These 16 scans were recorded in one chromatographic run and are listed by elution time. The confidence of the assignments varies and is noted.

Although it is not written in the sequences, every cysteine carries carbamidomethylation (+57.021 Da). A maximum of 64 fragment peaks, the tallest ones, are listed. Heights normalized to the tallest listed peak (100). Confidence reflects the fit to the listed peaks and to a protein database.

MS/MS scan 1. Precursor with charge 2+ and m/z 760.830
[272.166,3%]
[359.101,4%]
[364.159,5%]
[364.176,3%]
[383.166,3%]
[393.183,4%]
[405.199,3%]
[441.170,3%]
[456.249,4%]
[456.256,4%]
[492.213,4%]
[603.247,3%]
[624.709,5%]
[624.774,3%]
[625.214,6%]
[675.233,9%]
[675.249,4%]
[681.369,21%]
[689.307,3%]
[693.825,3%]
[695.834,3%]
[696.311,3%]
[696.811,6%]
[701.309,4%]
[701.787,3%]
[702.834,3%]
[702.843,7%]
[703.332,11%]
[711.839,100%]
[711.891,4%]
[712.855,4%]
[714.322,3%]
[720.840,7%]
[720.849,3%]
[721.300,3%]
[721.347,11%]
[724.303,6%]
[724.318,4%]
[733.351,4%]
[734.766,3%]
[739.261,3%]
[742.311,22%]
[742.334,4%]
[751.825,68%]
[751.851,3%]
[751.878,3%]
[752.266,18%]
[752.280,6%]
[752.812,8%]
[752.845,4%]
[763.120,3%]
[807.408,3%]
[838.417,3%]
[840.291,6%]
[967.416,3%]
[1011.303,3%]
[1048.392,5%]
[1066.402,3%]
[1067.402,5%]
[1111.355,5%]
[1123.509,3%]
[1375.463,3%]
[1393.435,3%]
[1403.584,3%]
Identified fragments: y4 (456.256) | y6 +PQ (681.369) | y12^2+ (696.311) | b7 (840.291) | b3-18 (383.166) | b4-17 (441.170) | b7-98 (742.311) | b9-98 (967.416) | b9-17 (1048.392) | b12-98^2+ (624.774) | p-98^2+ (711.839) | p-18^2+ (751.825)
Best candidate: ERDGQSS(+79.97)PQPSPR
Posterior probability: 0.75
Could also be: ERDGQS(+79.97)SPQPSPR, probability 0.10
The site of the modification is ambiguous.
Protein: F-actin-uncapping protein LRRC16A (CARMIL1, Q5VZK9)

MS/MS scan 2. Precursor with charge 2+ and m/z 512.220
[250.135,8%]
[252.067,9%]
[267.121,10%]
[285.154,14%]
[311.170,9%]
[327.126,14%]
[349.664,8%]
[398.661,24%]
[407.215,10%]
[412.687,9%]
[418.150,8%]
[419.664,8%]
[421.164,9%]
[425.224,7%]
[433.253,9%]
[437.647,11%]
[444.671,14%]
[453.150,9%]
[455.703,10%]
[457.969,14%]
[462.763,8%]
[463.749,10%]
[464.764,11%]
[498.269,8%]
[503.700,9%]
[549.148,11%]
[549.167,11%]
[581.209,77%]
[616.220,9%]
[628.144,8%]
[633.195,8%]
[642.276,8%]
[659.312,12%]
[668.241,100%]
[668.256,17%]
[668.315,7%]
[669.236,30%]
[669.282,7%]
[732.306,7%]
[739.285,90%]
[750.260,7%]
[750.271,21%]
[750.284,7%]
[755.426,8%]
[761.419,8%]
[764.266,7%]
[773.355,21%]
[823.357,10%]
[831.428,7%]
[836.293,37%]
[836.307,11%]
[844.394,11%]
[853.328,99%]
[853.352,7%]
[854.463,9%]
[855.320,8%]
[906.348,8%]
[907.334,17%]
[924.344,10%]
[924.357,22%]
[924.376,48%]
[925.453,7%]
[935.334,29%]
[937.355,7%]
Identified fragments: y2 +Y(+79.97)R (418.150) | y3 +Y (581.209) | y4 +S (668.241) | y5 +A (739.285) | y6 +N (853.328) | y7 +A (924.357) | b3 +VAN (285.154) | y6-17 (836.293) | y7-18 (906.348) | y7-17 (907.334) | p-17^2+ (503.700)
Best candidate: VANASYY(+79.97)R
Posterior probability: 0.85
Could also be: VANASY(+79.97)YR, probability 0.15
The site of the modification is ambiguous.
Share of listed intensity explained: 44%; Protein: U2 snRNP-associated SURP motif-containing protein (U2SURP, O15042)

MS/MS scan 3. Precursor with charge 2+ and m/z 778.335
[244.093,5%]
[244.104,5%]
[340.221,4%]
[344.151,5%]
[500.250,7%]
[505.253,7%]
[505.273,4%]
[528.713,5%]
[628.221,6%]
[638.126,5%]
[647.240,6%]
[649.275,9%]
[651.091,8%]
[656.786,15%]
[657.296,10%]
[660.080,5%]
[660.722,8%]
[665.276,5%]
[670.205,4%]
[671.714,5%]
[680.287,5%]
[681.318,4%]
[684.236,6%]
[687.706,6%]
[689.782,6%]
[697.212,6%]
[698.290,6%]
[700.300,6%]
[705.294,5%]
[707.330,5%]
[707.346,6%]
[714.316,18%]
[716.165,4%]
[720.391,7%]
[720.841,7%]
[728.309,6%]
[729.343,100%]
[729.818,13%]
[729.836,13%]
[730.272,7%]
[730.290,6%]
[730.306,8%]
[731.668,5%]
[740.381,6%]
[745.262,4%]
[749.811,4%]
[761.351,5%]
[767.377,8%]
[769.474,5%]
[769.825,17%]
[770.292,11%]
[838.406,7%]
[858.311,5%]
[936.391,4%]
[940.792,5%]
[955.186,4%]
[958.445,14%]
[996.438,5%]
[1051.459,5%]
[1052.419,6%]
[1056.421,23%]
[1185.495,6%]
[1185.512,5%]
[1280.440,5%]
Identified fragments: y4 (505.253) | y7 +S(+79.97)AD (858.311) | y9 +PT (1056.421) | y9^2+ (528.713) | y11^2+ +QK (656.786) | y12^2+ +D (714.316) | y13^2+ +A (749.811) | b3 +GAD (244.093) | b5 +QK (500.250) | b9 (936.391) | y9-98 (958.445) | y12-18^2+ (705.294) | b7-17 (681.318) | b8-98 (767.377) | b9-98 (838.406) | p-98^2+ (729.343) | p-17^2+ (769.825)
Best candidate: GADQKPTS(+79.97)ADCAVR
Posterior probability: 0.85
Could also be: GADQKPT(+79.97)SADCAVR, probability 0.10
The site of the modification is ambiguous.
Share of listed intensity explained: 46%; Protein: SURP and G-patch domain-containing protein 2 (SUGP2, Q8IX01)

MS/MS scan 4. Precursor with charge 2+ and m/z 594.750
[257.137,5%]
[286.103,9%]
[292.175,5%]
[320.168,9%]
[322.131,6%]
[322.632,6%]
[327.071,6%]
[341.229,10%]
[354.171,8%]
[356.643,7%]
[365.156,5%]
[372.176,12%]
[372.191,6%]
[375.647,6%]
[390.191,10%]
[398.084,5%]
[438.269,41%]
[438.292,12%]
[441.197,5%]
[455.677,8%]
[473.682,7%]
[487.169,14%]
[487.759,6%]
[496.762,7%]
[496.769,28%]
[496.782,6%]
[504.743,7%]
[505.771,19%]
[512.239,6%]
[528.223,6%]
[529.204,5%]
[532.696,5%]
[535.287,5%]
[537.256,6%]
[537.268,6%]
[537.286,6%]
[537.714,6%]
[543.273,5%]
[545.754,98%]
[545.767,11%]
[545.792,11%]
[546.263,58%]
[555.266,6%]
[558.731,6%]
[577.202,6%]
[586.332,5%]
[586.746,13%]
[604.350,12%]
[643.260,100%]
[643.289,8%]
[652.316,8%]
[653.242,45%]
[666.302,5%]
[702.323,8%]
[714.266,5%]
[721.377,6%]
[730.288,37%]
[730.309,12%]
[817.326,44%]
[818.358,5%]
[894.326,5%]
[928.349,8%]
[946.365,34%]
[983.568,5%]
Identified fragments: y4 (643.260) | y4^2+ (322.131) | y5 +S (730.288) | y6 +S (817.326) | y7 +E (946.365) | y7^2+ (473.682) | b3 +EIE (372.176) | b6 +SSP (643.289) | y5-18^2+ (356.643) | y7-18 (928.349) | b3-18 (354.171) | b4-18 (441.197) | b5-18 (528.223) | p-98^2+ (545.767)
Best candidate: EIESSPQY(+79.97)R
Posterior probability: 0.99
Share of listed intensity explained: 33%; Protein: Ataxin-2-like protein (ATXN2L, Q8WWM7)

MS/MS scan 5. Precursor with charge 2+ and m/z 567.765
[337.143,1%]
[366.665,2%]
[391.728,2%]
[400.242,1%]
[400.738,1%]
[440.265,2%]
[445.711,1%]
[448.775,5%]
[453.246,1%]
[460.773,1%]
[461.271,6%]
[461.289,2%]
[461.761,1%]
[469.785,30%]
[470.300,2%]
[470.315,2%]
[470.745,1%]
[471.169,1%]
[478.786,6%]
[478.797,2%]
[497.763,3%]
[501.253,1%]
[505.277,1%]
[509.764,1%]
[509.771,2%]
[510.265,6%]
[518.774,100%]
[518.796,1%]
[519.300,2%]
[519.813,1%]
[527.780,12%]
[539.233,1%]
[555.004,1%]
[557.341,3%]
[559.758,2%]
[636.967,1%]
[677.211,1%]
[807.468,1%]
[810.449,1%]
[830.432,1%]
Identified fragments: y4-98 (470.315) | y5-98 (557.341) | p-98^2+ (518.774)
Best candidate: RS(+79.97)RSIS(+79.97)LR
Posterior probability: 0.40
Could also be: RSRS(+79.97)IS(+79.97)LR, probability 0.25; RS(+79.97)RS(+79.97)ISLR, probability 0.25
The site of the modification is ambiguous.
Protein: Serine/arginine-rich splicing factor 7 (SRSF7, Q16629)

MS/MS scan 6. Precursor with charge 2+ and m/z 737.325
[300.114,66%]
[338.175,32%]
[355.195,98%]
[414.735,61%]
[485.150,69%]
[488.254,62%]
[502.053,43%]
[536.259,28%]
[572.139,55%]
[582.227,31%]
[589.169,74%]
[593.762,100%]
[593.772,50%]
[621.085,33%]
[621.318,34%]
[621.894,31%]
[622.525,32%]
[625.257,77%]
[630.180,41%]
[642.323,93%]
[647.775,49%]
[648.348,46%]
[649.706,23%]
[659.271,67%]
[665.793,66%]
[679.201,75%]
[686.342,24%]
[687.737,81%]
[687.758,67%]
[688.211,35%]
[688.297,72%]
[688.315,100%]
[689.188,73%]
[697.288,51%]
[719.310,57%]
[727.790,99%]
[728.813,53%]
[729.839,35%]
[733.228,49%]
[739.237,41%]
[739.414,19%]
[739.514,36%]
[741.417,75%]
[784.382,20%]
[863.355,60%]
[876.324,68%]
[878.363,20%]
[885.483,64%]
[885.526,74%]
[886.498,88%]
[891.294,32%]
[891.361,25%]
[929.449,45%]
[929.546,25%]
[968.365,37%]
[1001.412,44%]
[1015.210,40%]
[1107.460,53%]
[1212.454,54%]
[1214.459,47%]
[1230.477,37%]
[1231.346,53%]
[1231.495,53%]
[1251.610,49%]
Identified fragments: y8 (741.417) | y9^2+ +S (414.735) | y10 +G (885.483) | b6 (589.169) | b8 +GS (733.228) | b14 (1230.477) | y3-17 (355.195) | b14-18 (1212.454) | p-17^2+ (728.813)
Best candidate: GSSGGY(+79.97)GSGGAALQPK
Posterior probability: 0.80
Could also be: GSS(+79.97)GGYGSGGAALQPK, probability 0.05; something else, probability 0.15
The site of the modification is ambiguous.
Protein: WAS/WASL-interacting protein family member 2 (WIPF2, Q8TF74)

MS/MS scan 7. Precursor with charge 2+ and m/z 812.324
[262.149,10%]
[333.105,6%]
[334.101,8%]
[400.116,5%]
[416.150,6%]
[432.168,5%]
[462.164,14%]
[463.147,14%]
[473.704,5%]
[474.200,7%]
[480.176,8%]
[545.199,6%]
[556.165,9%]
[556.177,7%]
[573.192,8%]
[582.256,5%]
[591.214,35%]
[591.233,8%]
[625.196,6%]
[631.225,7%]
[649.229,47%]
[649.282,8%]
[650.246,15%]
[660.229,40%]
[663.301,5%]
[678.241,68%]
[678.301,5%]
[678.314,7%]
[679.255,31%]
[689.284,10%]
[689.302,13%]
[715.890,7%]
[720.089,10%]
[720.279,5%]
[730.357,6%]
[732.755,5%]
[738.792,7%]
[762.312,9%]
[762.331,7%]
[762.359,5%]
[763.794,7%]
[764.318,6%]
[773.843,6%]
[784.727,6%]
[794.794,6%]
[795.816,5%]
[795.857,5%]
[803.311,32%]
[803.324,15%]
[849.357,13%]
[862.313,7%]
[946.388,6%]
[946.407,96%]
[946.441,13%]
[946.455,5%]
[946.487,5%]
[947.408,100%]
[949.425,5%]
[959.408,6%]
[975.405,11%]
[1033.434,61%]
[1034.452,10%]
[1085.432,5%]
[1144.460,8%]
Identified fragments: y2 +SR (262.149) | y5 +GY(+79.97)S (649.229) | y6 +I (762.312) | y7 +S (849.357) | y8 +P (946.407) | y8^2+ (473.704) | y9 +S (1033.434) | y12^2+ +SEQ (689.284) | b3 +MDS (334.101) | b4 +E (463.147) | b5 +Q (591.214) | b6 +S (678.241) | b8 +PS (862.313) | b9 +I (975.405) | y5-18 (631.225) | y10-17 (1144.460) | b5-18 (573.192) | b6-18 (660.229) | a6 (650.246) | a9 (947.408) | p-18^2+ (803.311) | internal SEQS (432.168)
Best candidate: MDSEQSPSIGY(+79.97)SSR
Posterior probability: 0.98
Share of listed intensity explained: 65%; Protein: Endoribonuclease Dicer (DICER1, Q9UPY3)

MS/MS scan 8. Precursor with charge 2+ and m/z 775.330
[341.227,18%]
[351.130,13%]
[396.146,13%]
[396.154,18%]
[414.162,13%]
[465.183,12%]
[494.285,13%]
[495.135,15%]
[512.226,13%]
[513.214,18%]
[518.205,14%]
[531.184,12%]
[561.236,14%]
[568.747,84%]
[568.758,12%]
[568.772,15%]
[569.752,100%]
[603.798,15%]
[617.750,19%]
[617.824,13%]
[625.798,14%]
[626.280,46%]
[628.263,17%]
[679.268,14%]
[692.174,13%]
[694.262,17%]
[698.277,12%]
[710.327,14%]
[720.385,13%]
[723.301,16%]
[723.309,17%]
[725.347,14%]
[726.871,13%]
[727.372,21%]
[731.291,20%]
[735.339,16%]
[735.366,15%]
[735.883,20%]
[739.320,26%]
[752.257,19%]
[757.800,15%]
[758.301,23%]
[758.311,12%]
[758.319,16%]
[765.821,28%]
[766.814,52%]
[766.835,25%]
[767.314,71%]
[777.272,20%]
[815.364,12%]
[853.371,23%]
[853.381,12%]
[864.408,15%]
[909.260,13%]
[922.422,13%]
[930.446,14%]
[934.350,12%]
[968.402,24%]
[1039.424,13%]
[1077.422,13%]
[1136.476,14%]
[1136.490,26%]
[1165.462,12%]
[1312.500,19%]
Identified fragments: y5 (739.320) | y6 +N (853.371) | y7 +D (968.402) | y8 +A (1039.424) | y9 +P (1136.490) | y9^2+ (568.747) | b4 (414.162) | y3-18 (341.227) | b4-18 (396.154) | b7-18 (679.268) | p-17^2+ (766.814) | internal NY(+79.97)H (495.135) | p-17^2+ iso1 (767.314)
Best candidate: (-17.03)-QSTNPADNY(+79.97)HLAR
Posterior probability: 0.90
Share of listed intensity explained: 30%; Protein: Transcription initiation factor TFIID subunit 8 (TAF8, Q7Z7C8)

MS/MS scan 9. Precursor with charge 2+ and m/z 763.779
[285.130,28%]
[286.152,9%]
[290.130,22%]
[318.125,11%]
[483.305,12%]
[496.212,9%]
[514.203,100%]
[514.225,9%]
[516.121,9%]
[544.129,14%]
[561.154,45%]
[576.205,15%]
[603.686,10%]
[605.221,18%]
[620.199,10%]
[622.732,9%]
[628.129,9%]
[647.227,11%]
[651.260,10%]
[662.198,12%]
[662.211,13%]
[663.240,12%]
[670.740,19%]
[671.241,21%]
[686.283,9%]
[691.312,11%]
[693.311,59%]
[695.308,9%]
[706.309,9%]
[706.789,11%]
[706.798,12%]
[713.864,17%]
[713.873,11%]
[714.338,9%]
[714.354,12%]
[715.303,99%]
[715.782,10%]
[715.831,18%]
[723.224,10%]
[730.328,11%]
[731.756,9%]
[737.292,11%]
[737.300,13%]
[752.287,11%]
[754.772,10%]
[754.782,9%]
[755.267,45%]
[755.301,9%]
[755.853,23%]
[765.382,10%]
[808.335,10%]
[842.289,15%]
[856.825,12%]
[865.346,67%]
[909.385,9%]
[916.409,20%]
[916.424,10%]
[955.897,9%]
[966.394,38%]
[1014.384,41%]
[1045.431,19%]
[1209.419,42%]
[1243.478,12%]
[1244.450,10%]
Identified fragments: y7 (808.335) | y8 +G (865.346) | y9 +T (966.394) | y10 +Y(+79.97) (1209.419) | y10^2+ (605.221) | y11^2+ +M (670.740) | b2 +WM (318.125) | b3 +Y(+79.97) (561.154) | b4 +T (662.211) | a2 (290.130) | p-18^2+ (754.772) | p-17^2+ (755.267) | y11^2+ iso1 (671.241)
Best candidate: WMY(+79.97)TGGEDCTAR
Posterior probability: 0.90
Share of listed intensity explained: 30%; Protein: Target of rapamycin complex subunit LST8 (MLST8, Q9BVC4)

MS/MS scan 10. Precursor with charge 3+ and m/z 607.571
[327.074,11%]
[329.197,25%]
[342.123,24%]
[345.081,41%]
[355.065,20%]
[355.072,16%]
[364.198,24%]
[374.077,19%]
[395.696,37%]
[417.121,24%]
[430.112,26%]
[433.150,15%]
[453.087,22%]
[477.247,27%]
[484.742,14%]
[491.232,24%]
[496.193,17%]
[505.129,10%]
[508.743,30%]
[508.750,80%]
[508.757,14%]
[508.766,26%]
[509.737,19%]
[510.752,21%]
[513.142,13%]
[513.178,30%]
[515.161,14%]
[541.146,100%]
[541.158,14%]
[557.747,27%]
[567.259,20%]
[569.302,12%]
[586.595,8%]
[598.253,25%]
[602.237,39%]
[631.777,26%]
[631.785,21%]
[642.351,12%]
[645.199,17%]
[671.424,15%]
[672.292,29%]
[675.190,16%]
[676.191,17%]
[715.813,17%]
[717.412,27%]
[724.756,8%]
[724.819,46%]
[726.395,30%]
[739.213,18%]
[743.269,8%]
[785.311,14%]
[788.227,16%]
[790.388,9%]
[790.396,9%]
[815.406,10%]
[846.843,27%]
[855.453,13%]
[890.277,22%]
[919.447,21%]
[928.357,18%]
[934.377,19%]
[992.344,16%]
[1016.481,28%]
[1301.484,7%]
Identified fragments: y3 +PGR (329.197) | y7 (790.388) | y7^2+ (395.696) | y9 +PE (1016.481) | y9^2+ (508.743) | y11^2+ +MD (631.777) | y12^2+ +W (724.819) | y10-17^2+ (557.747) | y12-18^2+ (715.813) | b2-18 (355.072) | b3-18 (541.146) | a2 (345.081)
Best candidate: EY(+79.97)WMDPEGEM(+15.99)KPGR
Posterior probability: 0.90
Share of listed intensity explained: 28%; Protein: Activated RNA polymerase II transcriptional coactivator p15 (SUB1, P53999)

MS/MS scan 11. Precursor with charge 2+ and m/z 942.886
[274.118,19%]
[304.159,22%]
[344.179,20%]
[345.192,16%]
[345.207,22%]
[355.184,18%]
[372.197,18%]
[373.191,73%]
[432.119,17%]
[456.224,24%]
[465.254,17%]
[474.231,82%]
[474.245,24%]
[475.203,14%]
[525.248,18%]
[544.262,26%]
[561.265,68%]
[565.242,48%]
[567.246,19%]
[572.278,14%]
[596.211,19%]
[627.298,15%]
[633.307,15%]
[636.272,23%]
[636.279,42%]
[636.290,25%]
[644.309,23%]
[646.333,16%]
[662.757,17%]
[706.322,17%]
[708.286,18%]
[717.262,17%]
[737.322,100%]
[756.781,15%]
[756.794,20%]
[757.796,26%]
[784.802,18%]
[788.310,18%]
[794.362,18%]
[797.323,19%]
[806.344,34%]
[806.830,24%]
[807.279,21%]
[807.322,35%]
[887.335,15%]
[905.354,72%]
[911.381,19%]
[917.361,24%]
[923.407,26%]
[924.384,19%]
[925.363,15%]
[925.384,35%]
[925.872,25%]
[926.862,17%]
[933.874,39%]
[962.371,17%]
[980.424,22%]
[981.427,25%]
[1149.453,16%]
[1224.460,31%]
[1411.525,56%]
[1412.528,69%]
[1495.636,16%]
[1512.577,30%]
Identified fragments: y2 +ER (304.159) | y7 (962.371) | b9 (923.407) | y15-18^2+ (905.354) | b7-18 (644.309) | p-18^2+ (933.874)
Best candidate: GYVGDGLTCY(+79.97)GNIMER
Posterior probability: 0.55
Could also be: something else, probability 0.45

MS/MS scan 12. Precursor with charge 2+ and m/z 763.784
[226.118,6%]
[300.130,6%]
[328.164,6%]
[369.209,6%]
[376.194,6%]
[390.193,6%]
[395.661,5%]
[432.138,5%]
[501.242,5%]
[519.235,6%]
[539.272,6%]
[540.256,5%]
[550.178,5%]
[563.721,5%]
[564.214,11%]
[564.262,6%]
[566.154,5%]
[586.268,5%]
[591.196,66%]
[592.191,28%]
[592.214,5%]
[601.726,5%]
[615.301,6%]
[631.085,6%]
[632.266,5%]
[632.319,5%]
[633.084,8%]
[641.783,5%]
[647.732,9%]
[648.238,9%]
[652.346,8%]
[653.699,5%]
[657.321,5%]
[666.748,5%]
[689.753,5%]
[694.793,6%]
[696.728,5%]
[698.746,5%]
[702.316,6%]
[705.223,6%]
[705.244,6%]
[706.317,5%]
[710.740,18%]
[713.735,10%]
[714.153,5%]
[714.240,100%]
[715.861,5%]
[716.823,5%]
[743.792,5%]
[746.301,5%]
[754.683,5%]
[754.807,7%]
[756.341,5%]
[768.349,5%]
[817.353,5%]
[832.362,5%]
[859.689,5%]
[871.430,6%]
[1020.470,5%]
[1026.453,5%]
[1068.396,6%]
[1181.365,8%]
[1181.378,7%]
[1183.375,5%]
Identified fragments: y8 (1181.378) | y8^2+ (591.196) | y9^2+ +L (647.732) | y10-17^2+ (689.753) | b3-18 (328.164) | y9^2+ iso1 (648.238)
Best candidate: MTLPCMY(+79.97)DQCK
Posterior probability: 0.60
Could also be: something else, probability 0.40

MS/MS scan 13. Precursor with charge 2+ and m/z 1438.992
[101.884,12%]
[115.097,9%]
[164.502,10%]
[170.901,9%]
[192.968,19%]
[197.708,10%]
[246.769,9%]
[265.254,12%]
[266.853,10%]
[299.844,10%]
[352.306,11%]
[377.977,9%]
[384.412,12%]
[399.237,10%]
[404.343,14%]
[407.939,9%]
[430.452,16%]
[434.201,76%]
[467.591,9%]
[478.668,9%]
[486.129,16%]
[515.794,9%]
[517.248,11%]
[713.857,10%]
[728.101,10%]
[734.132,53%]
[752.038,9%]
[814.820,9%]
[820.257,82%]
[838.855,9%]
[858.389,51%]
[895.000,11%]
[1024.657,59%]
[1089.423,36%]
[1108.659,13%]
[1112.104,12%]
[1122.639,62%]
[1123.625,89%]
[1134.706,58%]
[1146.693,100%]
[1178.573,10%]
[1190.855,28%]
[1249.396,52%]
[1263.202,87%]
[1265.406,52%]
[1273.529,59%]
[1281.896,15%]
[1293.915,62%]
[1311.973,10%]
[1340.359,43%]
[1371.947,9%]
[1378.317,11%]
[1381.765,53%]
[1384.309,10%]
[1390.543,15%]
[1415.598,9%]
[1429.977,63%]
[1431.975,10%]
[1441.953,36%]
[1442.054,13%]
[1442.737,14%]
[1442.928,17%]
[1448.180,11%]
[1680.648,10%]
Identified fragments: y4 (434.201) | y8 (858.389) | b5 (486.129) | b9 (820.257) | p-18^2+ (1429.977)
Best candidate: GAY(+79.97)GGGYGGYDDY(+79.97)NGYNDGYGFGSDR
Posterior probability: 0.15
Could also be: GAYGGGY(+79.97)GGYDDY(+79.97)NGYNDGYGFGSDR, probability 0.10; GAYGGGYGGYDDY(+79.97)NGY(+79.97)NDGYGFGSDR, probability 0.05; GAY(+79.97)GGGYGGYDDYNGY(+79.97)NDGYGFGSDR, probability 0.05; something else, probability 0.65
The site of the modification is ambiguous.

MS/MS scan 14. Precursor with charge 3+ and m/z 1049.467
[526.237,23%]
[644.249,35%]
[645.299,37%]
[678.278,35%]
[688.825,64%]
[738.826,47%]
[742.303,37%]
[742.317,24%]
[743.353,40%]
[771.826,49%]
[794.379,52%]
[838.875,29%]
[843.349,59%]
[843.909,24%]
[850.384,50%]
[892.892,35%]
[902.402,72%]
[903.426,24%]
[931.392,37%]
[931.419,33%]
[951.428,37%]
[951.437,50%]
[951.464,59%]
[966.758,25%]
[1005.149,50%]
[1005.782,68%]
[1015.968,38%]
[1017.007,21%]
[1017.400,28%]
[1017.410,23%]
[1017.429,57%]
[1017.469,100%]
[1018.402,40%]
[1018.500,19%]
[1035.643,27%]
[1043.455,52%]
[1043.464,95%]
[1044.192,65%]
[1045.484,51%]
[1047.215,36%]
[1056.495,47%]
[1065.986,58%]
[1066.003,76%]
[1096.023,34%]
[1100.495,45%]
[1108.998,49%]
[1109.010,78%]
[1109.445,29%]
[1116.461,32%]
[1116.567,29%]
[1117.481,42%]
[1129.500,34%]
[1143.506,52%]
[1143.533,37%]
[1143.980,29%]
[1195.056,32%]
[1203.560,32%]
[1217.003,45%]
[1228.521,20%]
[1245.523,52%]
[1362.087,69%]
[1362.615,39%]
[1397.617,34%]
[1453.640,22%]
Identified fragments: y4 (526.237) | y6 +SE (742.303) | y7 +T (843.349) | y9 +SS (1017.410) | y10 +V (1116.461) | y11 +E (1245.523) | y23^2+ (1217.003) | b10 (1129.500) | b14^2+ (743.353) | b18^2+ (951.437) | b19^2+ +E (1015.968) | b21^2+ +VS (1109.010) | y10-98 (1018.500) | y11-17 (1228.521) | y14-18^2+ (771.826) | y22-18^2+ (1143.980) | b13-17 (1397.617) | b17-18^2+ (892.892) | b20-18^2+ (1056.495) | b21-17^2+ (1100.495) | b22-18^2+ (1143.533) | p-18^3+ (1043.464)
Best candidate: ERTDVIQGDDVADATSEVEVSSTSETT(+79.97)PK
Posterior probability: 0.55
Could also be: ERTDVIQGDDVADATSEVEVSSTSET(+79.97)TPK, probability 0.20; ERTDVIQGDDVADATSEVEVSSTS(+79.97)ETTPK, probability 0.10; something else, probability 0.15
The site of the modification is ambiguous.
Protein: E3 SUMO-protein ligase RanBP2 (RANBP2, P49792)

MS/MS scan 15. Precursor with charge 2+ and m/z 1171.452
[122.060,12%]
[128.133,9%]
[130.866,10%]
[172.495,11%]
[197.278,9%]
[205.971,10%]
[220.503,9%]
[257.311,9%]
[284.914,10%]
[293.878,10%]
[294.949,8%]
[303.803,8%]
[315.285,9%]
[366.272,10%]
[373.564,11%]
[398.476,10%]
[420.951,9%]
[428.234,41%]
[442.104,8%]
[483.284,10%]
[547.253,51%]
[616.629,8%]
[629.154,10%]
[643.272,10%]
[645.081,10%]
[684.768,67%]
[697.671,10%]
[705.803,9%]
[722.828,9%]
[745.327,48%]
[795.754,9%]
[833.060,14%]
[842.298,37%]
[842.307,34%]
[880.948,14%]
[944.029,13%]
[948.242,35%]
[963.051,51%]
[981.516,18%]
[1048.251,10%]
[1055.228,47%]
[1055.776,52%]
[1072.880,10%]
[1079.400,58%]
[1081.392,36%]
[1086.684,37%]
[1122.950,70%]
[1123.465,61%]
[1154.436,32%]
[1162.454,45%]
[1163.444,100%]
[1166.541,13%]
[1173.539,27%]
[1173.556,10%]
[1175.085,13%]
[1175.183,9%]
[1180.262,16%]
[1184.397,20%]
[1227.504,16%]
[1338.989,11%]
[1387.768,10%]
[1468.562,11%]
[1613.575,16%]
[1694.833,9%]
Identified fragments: y5 (547.253) | y8 +GS(+79.97)A (842.307) | y17 (1613.575) | y21^2+ (1079.400) | b4 (428.234) | b12 (1227.504) | p-18^2+ (1162.454)
Best candidate: ALGWDWGPDGGDSGEGS(+79.97)AGEGER
Posterior probability: 0.85
Could also be: something else, probability 0.15
Share of listed intensity explained: 18%; Protein: Long-chain fatty acid transport protein 3 (SLC27A3, Q5K4L6)

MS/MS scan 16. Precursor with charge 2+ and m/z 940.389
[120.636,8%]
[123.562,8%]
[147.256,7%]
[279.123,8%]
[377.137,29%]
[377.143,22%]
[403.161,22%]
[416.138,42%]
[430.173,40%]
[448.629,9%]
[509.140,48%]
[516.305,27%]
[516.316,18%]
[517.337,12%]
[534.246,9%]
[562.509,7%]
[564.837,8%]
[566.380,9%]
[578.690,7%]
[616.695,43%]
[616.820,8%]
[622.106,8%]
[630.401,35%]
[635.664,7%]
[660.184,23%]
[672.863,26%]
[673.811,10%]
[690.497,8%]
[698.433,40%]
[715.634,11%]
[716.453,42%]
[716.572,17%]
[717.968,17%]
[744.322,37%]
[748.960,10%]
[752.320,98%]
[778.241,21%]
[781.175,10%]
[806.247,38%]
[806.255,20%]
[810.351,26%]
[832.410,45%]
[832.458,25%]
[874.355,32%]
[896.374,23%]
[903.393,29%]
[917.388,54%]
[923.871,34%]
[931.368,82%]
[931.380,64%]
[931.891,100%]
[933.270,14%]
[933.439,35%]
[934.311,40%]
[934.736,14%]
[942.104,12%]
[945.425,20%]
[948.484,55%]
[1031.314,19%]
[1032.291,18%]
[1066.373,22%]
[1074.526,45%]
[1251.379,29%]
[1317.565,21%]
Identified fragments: y4 (516.316) | y9 (1074.526) | y10 +Y(+79.97) (1317.565) | y12^2+ +GE (752.320) | b4 (377.143) | b7 +GEY(+79.97) (806.247) | b8 +Q (934.311) | b11 +DDS (1251.379) | y6-18 (698.433) | y14-18^2+ (874.355) | b9-18 (1031.314) | b9-17 (1032.291) | a7 (778.241) | p-18^2+ (931.380) | p-17^2+ (931.891)
Best candidate: GGFDGEY(+79.97)QDDSLDLLR
Posterior probability: 0.90
Share of listed intensity explained: 35%; Protein: DnaJ homolog subfamily C member 21 (DNAJC21, Q5F1R6)

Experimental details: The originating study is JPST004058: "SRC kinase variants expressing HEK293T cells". Sample source (organism): Homo sapiens. The digest was prepared with trypsin.